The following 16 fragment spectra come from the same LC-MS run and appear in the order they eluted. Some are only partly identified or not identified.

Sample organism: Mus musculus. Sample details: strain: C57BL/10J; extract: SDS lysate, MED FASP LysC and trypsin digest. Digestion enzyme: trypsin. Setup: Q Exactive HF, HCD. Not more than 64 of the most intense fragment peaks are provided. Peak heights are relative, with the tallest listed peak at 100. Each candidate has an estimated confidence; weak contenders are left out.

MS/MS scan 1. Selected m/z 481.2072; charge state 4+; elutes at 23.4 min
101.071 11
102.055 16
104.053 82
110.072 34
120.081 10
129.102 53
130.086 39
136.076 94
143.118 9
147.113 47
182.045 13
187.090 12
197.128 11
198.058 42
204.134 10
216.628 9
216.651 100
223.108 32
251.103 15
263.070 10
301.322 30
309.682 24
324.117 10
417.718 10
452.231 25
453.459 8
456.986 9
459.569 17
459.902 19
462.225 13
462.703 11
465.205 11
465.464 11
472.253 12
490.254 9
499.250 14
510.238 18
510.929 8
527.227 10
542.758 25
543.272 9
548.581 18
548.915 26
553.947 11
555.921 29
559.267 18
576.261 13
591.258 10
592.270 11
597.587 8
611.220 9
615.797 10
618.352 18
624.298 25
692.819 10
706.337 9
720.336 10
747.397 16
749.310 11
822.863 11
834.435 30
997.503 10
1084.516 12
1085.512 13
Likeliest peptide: M[Oxidation]MN[Deamidated]GSHYSYSESRVEK
Posterior probability: 55%
Alternative assignments: MM[Oxidation]N[Deamidated]GSHYSYSESRVEK 35%
Taxon: Mus musculus
Assignments, assuming the first: 102.055 [imm(E)]; 104.053 [imm(M)]; 110.072 [imm(H)]; 129.102 [y1-H2O]; 130.086 [y1-NH3]; 136.076 [imm(Y)]; 147.113 [y1]; 223.108 [internal YS-CO]; 251.103 [internal YS]; 309.682 [y5²⁺]; 417.718 [y7²⁺]; 462.225 [y11³⁺]; 465.205 [precursor-CH4SO⁴⁺]; 472.253 [internal ESRV]; 490.254 [y8-H2O²⁺]; 499.250 [y8²⁺]; 510.238 [y13³⁺]; 542.758 [y9²⁺]; 548.581 [y14³⁺]; 548.915 [y14³⁺ 13C]; 592.270 [y15³⁺]; 611.220 [b6-CH4SO]; 615.797 [y10-NH3²⁺]; 618.352 [y5]; 624.298 [y10²⁺]; 692.819 [y11²⁺]; 747.397 [y6]; 834.435 [y7]; 997.503 [y8]; 1084.516 [y9]; 1085.512 [y9 13C]

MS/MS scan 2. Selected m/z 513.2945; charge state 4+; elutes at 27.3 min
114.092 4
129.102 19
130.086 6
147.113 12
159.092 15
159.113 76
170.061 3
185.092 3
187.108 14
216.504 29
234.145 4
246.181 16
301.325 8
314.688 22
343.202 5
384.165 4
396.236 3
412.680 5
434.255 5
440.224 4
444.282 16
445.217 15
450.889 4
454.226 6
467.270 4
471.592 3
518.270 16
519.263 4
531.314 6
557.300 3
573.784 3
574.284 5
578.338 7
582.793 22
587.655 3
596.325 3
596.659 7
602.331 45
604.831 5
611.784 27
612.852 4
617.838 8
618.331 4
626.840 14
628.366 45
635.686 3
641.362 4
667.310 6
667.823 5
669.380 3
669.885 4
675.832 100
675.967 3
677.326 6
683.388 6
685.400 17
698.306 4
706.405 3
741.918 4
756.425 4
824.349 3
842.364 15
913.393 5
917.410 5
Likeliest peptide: RPAAATATARPSTLPARDVK
Posterior probability: 90%
Alternative assignments: n/a
Formula: C87H152N30O27 | Monoisotopic mass: 2049.1443 Da | Share of listed intensity explained: 22% | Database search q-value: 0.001 | Taxon: Mus musculus
Assignments: 129.102 [y1-H2O]; 130.086 [y1-NH3]; 147.113 [y1]; 246.181 [y2]; 343.202 [y6²⁺]; 396.236 [b4]; 467.270 [b5]; 602.331 [b18³⁺]; 617.838 [b13-H2O²⁺]; 618.331 [b13-NH3²⁺]; 626.840 [b13²⁺]; 683.388 [b14²⁺]; 685.400 [y6]; 706.405 [y13²⁺]; 741.918 [y14²⁺]

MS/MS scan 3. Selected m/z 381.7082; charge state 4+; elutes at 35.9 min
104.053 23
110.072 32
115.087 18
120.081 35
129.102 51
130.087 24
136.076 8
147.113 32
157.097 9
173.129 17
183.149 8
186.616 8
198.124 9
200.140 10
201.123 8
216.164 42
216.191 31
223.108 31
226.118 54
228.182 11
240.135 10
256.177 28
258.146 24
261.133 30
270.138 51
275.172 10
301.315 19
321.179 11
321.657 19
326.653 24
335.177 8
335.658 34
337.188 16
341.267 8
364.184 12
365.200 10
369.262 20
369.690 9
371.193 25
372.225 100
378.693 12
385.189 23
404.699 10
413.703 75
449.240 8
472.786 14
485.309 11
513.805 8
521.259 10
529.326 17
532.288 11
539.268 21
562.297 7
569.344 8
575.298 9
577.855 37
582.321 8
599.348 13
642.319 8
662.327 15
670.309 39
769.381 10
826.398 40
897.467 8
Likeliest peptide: RAHSSMVGVNLPQK
Posterior probability: 99%
Alternative assignments: n/a
Formula: C64H110N22O19S | Monoisotopic mass: 1522.8038 Da | Share of listed intensity explained: 58% | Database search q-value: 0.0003 | Taxon: Mus musculus
Assignments: 104.053 [imm(M)]; 110.072 [imm(H)]; 129.102 [y1-H2O]; 130.087 [y1-NH3]; 147.113 [y1]; 157.097 [internal VG]; 186.616 [y3²⁺]; 198.124 [internal PQ-CO]; 226.118 [internal PQ]; 258.146 [y2-NH3]; 261.133 [b5-H2O²⁺]; 270.138 [b5²⁺]; 275.172 [y2]; 326.653 [b6-H2O²⁺]; 335.658 [b6²⁺]; 372.225 [y3]; 385.189 [b7²⁺]; 404.699 [b8-H2O²⁺]; 413.703 [b8²⁺]; 485.309 [y4]; 521.259 [b5-H2O]; 539.268 [b5]; 582.321 [y5-NH3]; 599.348 [y5]; 642.319 [a6]; 670.309 [b6]; 769.381 [b7]; 826.398 [b8]

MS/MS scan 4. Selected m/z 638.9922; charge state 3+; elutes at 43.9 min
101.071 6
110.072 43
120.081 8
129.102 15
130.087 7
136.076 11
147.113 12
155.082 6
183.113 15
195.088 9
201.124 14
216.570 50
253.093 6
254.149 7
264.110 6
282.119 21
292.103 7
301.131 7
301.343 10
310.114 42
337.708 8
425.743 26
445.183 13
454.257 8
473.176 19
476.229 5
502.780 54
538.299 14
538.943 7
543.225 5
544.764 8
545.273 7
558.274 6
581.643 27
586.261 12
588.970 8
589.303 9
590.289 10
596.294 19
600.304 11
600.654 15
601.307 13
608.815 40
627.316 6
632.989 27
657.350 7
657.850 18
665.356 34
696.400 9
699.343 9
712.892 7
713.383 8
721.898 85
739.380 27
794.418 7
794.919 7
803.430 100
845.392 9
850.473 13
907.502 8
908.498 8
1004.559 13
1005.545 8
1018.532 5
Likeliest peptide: N[Deamidated]GHYIIPQMADRSRQK
Posterior probability: 90%
Alternative assignments: n/a
Formula: C81H131N27O25S | Monoisotopic mass: 1913.9530 Da | Share of listed intensity explained: 56% | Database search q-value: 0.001 | Taxon: Mus musculus
Assignments: 101.071 [imm(Q)]; 110.072 [imm(H)]; 129.102 [y1-H2O]; 130.087 [y1-NH3]; 136.076 [imm(Y)]; 147.113 [y1]; 195.088 [internal GH]; 282.119 [a3]; 292.103 [b3-H2O]; 301.131 [internal HY]; 310.114 [b3]; 337.708 [y5²⁺]; 445.183 [a4]; 473.176 [b4]; 543.225 [internal PQMAD]; 581.643 [y14³⁺]; 586.261 [b5]; 600.304 [y10-NH3²⁺]; 608.815 [y10²⁺]; 632.989 [precursor-H2O³⁺]; 665.356 [y11²⁺]; 699.343 [b6]; 712.892 [y12-H2O²⁺]; 713.383 [y12-NH3²⁺]; 721.898 [y12²⁺]; 794.418 [y13-H2O²⁺]; 794.919 [y13-NH3²⁺]; 803.430 [y13²⁺]

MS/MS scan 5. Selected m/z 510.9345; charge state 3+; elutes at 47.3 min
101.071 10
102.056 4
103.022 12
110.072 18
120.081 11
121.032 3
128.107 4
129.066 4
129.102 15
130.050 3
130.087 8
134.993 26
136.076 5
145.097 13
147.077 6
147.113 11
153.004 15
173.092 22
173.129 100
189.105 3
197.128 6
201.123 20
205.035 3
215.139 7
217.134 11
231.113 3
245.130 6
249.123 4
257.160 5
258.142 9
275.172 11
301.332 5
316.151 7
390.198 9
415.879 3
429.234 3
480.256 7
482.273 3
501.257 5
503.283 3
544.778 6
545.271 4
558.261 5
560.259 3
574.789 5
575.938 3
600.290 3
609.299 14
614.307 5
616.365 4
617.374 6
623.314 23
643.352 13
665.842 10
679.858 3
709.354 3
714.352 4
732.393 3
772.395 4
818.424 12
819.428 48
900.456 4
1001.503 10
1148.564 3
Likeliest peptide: TAIPFTQEPQRDK
Posterior probability: 99%
Alternative assignments: n/a
Formula: C67H107N19O22 | Monoisotopic mass: 1529.7838 Da | Share of listed intensity explained: 28% | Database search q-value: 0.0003 | Taxon: Mus musculus
Assignments: 101.071 [imm(Q)]; 102.056 [imm(E)]; 120.081 [imm(F)]; 129.102 [y1-H2O]; 130.087 [y1-NH3]; 145.097 [a2]; 147.113 [y1]; 173.092 [b2]; 415.879 [y10³⁺]; 501.257 [y8²⁺]; 574.789 [y9²⁺]; 614.307 [y10-H2O²⁺]; 623.314 [y10²⁺]; 643.352 [y5]; 679.858 [y11²⁺]; 772.395 [y6]; 900.456 [y7]; 1001.503 [y8]; 1148.564 [y9]

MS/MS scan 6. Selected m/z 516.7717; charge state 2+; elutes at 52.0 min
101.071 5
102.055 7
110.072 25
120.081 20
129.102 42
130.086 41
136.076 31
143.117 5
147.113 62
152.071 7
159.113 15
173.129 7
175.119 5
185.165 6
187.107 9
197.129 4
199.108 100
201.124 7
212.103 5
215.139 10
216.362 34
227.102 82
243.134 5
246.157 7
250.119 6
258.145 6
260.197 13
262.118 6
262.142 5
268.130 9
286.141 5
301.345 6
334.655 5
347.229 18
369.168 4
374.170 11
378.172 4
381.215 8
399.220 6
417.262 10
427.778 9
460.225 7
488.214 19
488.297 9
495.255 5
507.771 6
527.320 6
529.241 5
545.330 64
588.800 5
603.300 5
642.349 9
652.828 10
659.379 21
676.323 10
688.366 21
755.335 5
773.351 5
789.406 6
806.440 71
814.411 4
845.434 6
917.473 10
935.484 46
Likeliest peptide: PEFNPTSIK
Posterior probability: 99%
Alternative assignments: n/a
Formula: C47H73N11O15 | Monoisotopic mass: 1031.5288 Da | Share of listed intensity explained: 68% | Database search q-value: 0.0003 | Taxon: Mus musculus
Assignments: 102.055 [imm(E)]; 120.081 [imm(F)]; 129.102 [y1-H2O]; 130.086 [y1-NH3]; 147.113 [y1]; 173.129 [internal SI-CO]; 199.108 [a2]; 201.124 [internal SI]; 212.103 [internal NP]; 227.102 [b2]; 260.197 [y2]; 262.118 [internal FN]; 268.130 [internal PTS-H2O]; 286.141 [internal PTS]; 347.229 [y3]; 374.170 [b3]; 488.214 [b4]; 507.771 [precursor-H2O²⁺]; 527.320 [y5-H2O]; 545.330 [y5]; 642.349 [y6-NH3]; 659.379 [y6]; 755.335 [b7-H2O]; 773.351 [b7]; 806.440 [y7]; 917.473 [y8-H2O]; 935.484 [y8]

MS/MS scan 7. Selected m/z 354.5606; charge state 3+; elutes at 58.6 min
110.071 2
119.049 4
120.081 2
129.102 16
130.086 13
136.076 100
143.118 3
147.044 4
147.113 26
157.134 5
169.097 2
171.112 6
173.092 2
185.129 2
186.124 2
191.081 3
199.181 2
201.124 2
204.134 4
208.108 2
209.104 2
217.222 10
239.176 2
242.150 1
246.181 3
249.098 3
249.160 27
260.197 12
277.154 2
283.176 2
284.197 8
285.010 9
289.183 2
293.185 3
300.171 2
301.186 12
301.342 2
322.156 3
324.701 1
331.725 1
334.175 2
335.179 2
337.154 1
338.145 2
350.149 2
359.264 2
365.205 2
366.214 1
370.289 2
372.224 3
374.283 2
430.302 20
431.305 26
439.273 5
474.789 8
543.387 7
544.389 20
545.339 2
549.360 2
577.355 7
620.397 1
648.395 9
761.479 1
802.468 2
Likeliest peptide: IAHRIVAPGK
Posterior probability: 90%
Alternative assignments: n/a
Formula: C48H84N16O11 | Monoisotopic mass: 1060.6505 Da | Share of listed intensity explained: 24% | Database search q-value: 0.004
Assignments: 110.071 [imm(H)]; 129.102 [y1-H2O]; 130.086 [y1-NH3]; 147.113 [y1]; 157.134 [a2]; 185.129 [b2]; 186.124 [y2-H2O]; 204.134 [y2]; 283.176 [y3-H2O]; 293.185 [y8³⁺]; 301.186 [y3]; 372.224 [y4]; 439.273 [y8²⁺]; 474.789 [y9²⁺]; 761.479 [b7]

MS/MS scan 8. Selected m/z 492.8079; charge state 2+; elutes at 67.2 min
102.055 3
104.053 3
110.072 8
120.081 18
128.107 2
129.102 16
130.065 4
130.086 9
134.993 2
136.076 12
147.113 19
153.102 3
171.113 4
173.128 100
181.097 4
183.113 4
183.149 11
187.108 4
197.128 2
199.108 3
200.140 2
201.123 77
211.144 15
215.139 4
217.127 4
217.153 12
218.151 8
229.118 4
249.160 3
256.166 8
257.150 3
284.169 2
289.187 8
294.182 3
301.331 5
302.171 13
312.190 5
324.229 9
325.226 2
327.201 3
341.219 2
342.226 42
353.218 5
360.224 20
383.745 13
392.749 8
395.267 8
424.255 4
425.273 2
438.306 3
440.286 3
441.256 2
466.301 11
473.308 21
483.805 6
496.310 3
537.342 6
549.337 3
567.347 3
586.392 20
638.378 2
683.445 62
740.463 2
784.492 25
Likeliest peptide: SLTPLIAAAK
Posterior probability: 99%
Alternative assignments: n/a
Formula: C45H81N11O13 | Monoisotopic mass: 983.6015 Da | Share of listed intensity explained: 82% | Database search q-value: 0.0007 | Taxon: Mus musculus
Assignments: 129.102 [y1-H2O]; 130.086 [y1-NH3]; 147.113 [y1]; 171.113 [internal TP-CO]; 173.128 [a2]; 181.097 [internal TP-H2O]; 183.113 [b2-H2O]; 183.149 [internal PL-CO]; 197.128 [internal LT-H2O]; 199.108 [internal TP]; 200.140 [y2-H2O]; 201.123 [b2]; 211.144 [internal PL]; 215.139 [internal LT]; 218.151 [y2]; 256.166 [internal IAA]; 289.187 [y3]; 294.182 [internal LTP-H2O]; 302.171 [b3]; 312.190 [internal LTP]; 324.229 [internal PLI]; 327.201 [internal IAAA]; 342.226 [y7²⁺]; 360.224 [y4]; 383.745 [y8-H2O²⁺]; 392.749 [y8²⁺]; 395.267 [internal PLIA]; 425.273 [internal LTPL]; 440.286 [y9-H2O²⁺]; 466.301 [internal PLIAA]; 473.308 [y5]; 483.805 [precursor-H2O²⁺]; 537.342 [internal PLIAAA]; 586.392 [y6]; 683.445 [y7]; 784.492 [y8]

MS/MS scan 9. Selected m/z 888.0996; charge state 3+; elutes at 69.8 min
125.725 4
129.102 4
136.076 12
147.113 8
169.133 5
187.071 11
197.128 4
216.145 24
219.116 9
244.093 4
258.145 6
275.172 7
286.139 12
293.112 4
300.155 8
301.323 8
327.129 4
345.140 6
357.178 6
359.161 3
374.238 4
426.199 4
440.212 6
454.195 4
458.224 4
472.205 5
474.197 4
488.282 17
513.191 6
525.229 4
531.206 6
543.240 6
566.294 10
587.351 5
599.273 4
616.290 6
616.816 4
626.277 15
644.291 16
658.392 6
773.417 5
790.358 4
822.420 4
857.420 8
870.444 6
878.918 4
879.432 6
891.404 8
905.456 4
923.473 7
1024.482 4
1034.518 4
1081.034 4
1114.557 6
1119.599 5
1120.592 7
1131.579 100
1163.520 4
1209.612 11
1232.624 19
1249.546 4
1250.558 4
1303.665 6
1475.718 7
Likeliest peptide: AIALCHNVTPVYESNGVTDQAEAEK selected as M+3
Posterior probability: 75%
Alternative assignments: AIALCHNVTPVYESN[Deamidated]GVTDQAEAEK selected as M+2 15%
Taxon: Mus musculus
Assignments, assuming the first: 129.102 [y1-H2O]; 136.076 [imm(Y)]; 147.113 [y1]; 258.145 [y2-H2O]; 458.224 [y4-H2O]; 790.358 [y7]; 822.420 [b8]; 891.404 [y8]; 905.456 [b9-H2O]; 923.473 [b9]; 1119.599 [b11]

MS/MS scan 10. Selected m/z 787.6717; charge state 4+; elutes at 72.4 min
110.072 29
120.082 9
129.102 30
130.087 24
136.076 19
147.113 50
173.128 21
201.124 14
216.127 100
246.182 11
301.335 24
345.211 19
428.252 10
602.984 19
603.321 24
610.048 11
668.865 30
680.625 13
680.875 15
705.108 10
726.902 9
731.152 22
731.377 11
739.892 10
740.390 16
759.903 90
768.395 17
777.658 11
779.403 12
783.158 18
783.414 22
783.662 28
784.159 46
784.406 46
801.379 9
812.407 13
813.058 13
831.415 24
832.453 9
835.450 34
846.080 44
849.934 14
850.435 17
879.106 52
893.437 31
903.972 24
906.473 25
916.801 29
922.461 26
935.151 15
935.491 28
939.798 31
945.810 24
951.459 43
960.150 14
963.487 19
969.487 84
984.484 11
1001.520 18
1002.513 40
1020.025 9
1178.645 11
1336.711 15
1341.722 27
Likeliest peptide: SLSPARTPPASLYHGYLPENGVLRPEPTK
Posterior probability: 90%
Alternative assignments: n/a
Formula: C142H223N39O42 | Monoisotopic mass: 3146.6513 Da | Share of listed intensity explained: 44% | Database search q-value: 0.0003 | Taxon: Mus musculus
Assignments: 110.072 [imm(H)]; 129.102 [y1-H2O]; 130.087 [y1-NH3]; 136.076 [imm(Y)]; 147.113 [y1]; 173.128 [a2]; 201.124 [b2]; 345.211 [y3]; 602.984 [y16³⁺]; 603.321 [y16³⁺ 13C]; 668.865 [y12²⁺]; 731.377 [b14-NH3²⁺]; 739.892 [b14²⁺]; 740.390 [b14²⁺ 13C]; 759.903 [b15-NH3²⁺]; 768.395 [b15²⁺]; 783.158 [precursor-H2O⁴⁺]; 783.414 [precursor-NH3⁴⁺]; 783.662 [precursor-NH3⁴⁺ 13C]; 835.450 [y15²⁺]; 849.934 [b16²⁺]; 850.435 [b16²⁺ 13C]; 903.972 [y16²⁺]; 906.473 [b17²⁺]; 935.151 [b26³⁺]; 935.491 [b26³⁺ 13C]; 1178.645 [b12]; 1336.711 [y12]; 1341.722 [b13]

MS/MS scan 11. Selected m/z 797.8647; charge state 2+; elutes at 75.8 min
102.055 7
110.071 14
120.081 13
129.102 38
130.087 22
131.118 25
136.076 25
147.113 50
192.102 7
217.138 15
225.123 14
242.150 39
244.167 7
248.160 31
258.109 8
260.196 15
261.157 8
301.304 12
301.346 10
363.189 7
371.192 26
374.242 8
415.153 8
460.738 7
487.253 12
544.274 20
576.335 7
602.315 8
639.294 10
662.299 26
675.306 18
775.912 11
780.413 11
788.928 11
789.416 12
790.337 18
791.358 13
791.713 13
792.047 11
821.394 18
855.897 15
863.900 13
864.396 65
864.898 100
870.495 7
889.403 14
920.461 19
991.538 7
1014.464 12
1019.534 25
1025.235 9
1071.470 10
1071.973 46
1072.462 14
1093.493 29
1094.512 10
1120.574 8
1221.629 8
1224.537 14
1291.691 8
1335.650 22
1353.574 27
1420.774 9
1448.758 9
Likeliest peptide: LQEMGFVDMGPENK
Posterior probability: 99%
Alternative assignments: n/a
Formula: C68H107N17O23S2 | Monoisotopic mass: 1593.7167 Da | Share of listed intensity explained: 33% | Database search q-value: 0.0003 | Taxon: Mus musculus
Assignments: 102.055 [imm(E)]; 120.081 [imm(F)]; 129.102 [y1-H2O]; 130.087 [y1-NH3]; 147.113 [y1]; 225.123 [b2-NH3]; 242.150 [b2]; 261.157 [y2]; 371.192 [b3]; 487.253 [y4]; 544.274 [y5]; 675.306 [y6]; 790.337 [y7]; 889.403 [y8]; 1093.493 [y10]; 1224.537 [y11]; 1353.574 [y12]

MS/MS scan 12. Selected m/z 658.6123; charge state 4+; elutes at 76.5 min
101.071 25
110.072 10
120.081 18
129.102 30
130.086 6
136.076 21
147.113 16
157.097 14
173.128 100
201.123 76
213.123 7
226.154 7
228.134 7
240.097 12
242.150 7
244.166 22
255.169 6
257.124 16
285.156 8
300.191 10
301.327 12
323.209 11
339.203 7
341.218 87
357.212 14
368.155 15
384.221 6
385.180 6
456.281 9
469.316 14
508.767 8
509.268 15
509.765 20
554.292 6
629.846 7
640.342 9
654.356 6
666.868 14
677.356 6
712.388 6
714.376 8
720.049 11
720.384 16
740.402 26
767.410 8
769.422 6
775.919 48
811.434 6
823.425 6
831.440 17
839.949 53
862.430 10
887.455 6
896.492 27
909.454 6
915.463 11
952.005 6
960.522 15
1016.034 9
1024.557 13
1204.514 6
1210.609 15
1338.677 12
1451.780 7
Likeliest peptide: SLVGVQQQLQAFNTYRTVEKPPK
Posterior probability: 99%
Alternative assignments: n/a
Formula: C118H191N33O35 | Monoisotopic mass: 2630.4180 Da | Share of listed intensity explained: 74% | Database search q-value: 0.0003 | Taxon: Mus musculus
Assignments: 101.071 [imm(Q)]; 120.081 [imm(F)]; 129.102 [y1-H2O]; 130.086 [y1-NH3]; 136.076 [imm(Y)]; 147.113 [y1]; 157.097 [internal VG]; 173.128 [a2]; 201.123 [b2]; 226.154 [y2-H2O]; 228.134 [internal VQ]; 242.150 [internal QL]; 244.166 [y2]; 257.124 [internal QQ]; 285.156 [internal GVQ]; 300.191 [b3]; 323.209 [y3-H2O]; 339.203 [b4-H2O]; 341.218 [y3]; 357.212 [b4]; 384.221 [internal VGVQ]; 456.281 [b5]; 469.316 [y4]; 654.356 [precursor-NH3⁴⁺]; 666.868 [y11²⁺]; 740.402 [y12²⁺]; 767.410 [y13-NH3²⁺]; 775.919 [y13²⁺]; 823.425 [b8-NH3]; 831.440 [y14-NH3²⁺]; 839.949 [y14²⁺]; 896.492 [y15²⁺]; 952.005 [y16-NH3²⁺]; 960.522 [y16²⁺]; 1016.034 [y17-NH3²⁺]; 1024.557 [y17²⁺]

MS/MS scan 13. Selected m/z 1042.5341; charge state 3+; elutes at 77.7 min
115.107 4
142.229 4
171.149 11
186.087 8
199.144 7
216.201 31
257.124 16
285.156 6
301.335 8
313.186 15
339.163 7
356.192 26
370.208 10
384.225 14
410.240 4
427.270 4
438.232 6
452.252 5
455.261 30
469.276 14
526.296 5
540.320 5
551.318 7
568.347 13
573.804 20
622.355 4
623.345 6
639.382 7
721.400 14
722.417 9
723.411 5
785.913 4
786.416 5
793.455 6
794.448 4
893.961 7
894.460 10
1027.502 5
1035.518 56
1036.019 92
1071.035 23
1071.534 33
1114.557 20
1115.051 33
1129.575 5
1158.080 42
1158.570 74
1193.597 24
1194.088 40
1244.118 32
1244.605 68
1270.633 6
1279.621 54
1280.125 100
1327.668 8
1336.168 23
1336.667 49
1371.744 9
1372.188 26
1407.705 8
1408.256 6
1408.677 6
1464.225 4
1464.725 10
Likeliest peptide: GQGILDPM[Oxidation]AQKPSRFASSSSVQQIPASHGK
Posterior probability: 60%
Alternative assignments: n/a
Assignments: 186.087 [b2]; 339.163 [b4-NH3]; 356.192 [b4]; 452.252 [b5-NH3]; 469.276 [b5]; 893.961 [y17²⁺]; 894.460 [y17²⁺ 13C]

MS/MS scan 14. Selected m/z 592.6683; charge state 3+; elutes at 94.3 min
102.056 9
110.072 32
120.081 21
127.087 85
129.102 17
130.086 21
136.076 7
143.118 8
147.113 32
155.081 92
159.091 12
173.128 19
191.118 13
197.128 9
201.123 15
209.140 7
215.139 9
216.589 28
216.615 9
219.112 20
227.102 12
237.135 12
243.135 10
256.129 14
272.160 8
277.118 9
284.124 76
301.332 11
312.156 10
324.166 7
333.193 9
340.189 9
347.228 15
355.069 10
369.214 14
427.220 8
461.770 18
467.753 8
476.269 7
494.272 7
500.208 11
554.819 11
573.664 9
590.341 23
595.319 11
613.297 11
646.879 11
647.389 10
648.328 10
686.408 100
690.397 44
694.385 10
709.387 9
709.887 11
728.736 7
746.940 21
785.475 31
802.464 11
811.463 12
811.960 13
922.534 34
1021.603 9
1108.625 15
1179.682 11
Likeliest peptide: GPELSLASVHVPLESIK
Posterior probability: 99%
Alternative assignments: n/a
Formula: C80H134N20O25 | Monoisotopic mass: 1774.9829 Da | Share of listed intensity explained: 75% | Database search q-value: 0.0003 | Taxon: Mus musculus
Assignments: 102.056 [imm(E)]; 110.072 [imm(H)]; 127.087 [a2]; 129.102 [y1-H2O]; 130.086 [y1-NH3]; 147.113 [y1]; 155.081 [b2]; 173.128 [internal LS-CO]; 197.128 [internal VP]; 201.123 [internal LS]; 209.140 [internal VH-CO]; 215.139 [internal EL-CO]; 227.102 [internal PE]; 237.135 [internal VH]; 243.135 [internal EL]; 256.129 [a3]; 272.160 [internal SLA]; 284.124 [b3]; 324.166 [internal SVH]; 340.189 [internal PEL]; 347.228 [y3]; 427.220 [internal PELS]; 461.770 [y8²⁺]; 476.269 [y4]; 554.819 [y10²⁺]; 573.664 [y16³⁺]; 590.341 [y11²⁺]; 646.879 [y12²⁺]; 686.408 [y6]; 690.397 [y13²⁺]; 746.940 [y14²⁺]; 785.475 [y7]; 811.463 [y15²⁺]; 811.960 [y15²⁺ 13C]; 922.534 [y8]; 1021.603 [y9]; 1108.625 [y10]; 1179.682 [y11]

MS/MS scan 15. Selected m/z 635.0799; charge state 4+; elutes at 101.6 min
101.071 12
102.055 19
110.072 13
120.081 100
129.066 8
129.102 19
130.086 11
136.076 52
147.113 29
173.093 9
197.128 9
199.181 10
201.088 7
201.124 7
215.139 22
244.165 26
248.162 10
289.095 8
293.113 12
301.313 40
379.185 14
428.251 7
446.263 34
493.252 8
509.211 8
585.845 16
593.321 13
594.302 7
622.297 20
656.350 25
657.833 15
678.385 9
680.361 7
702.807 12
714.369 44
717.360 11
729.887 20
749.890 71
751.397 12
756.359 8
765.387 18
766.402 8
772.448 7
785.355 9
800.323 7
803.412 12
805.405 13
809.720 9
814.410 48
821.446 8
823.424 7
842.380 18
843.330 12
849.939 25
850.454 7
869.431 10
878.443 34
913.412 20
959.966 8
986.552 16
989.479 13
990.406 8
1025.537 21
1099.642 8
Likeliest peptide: EIFRQFADACGQALDVNERLIK selected as M+1
Posterior probability: 90%
Alternative assignments: n/a
Formula: C111H178N32O34S | Monoisotopic mass: 2535.2904 Da | Share of listed intensity explained: 36% | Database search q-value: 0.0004 | Taxon: Mus musculus
Assignments: 101.071 [imm(Q)]; 102.055 [a1]; 120.081 [imm(F)]; 129.102 [y1-H2O]; 130.086 [y1-NH3]; 147.113 [y1]; 215.139 [a2]; 289.095 [internal CGQ]; 585.845 [y10²⁺]; 656.350 [b5-H2O]; 678.385 [y12²⁺]; 729.887 [y13²⁺]; 765.387 [y20³⁺]; 803.412 [b6-H2O]; 814.410 [y15-NH3²⁺]; 986.552 [y8]; 989.479 [b8-H2O]; 1099.642 [y9]

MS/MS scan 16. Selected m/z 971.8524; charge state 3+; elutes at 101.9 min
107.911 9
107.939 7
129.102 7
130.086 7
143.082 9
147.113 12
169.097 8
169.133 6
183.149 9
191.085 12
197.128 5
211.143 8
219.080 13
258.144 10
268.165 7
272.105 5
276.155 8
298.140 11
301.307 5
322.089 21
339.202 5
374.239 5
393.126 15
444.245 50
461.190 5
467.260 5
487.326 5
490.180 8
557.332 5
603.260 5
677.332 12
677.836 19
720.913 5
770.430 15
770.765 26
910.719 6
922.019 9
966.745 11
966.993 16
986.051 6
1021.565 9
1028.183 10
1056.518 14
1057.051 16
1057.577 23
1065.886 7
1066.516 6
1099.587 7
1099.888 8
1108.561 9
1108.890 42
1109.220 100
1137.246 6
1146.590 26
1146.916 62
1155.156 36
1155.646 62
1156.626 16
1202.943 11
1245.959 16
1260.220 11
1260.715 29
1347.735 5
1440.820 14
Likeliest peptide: SMCAPLPVAAQSTTLPSLSGRQVEINLK selected as M+2
Posterior probability: 90%
Alternative assignments: n/a
Formula: C125H215N35O40S2 | Monoisotopic mass: 2910.5307 Da | Share of listed intensity explained: 27% | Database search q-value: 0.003 | Taxon: Mus musculus
Assignments: 129.102 [y1-H2O]; 130.086 [y1-NH3]; 147.113 [y1]; 191.085 [a2]; 219.080 [b2]; 258.144 [internal LSG]; 268.165 [internal PVA]; 272.105 [internal CAP]; 322.089 [b3]; 339.202 [internal PVAA]; 374.239 [y3]; 393.126 [b4]; 467.260 [internal PVAAQ]; 487.326 [y4]; 490.180 [b5]; 603.260 [b6]; 720.913 [y13²⁺]; 922.019 [y17²⁺]; 986.051 [y18²⁺]; 1021.565 [y19²⁺]; 1155.156 [y22²⁺]; 1260.220 [y24²⁺]; 1260.715 [y24²⁺ 13C]; 1440.820 [y13]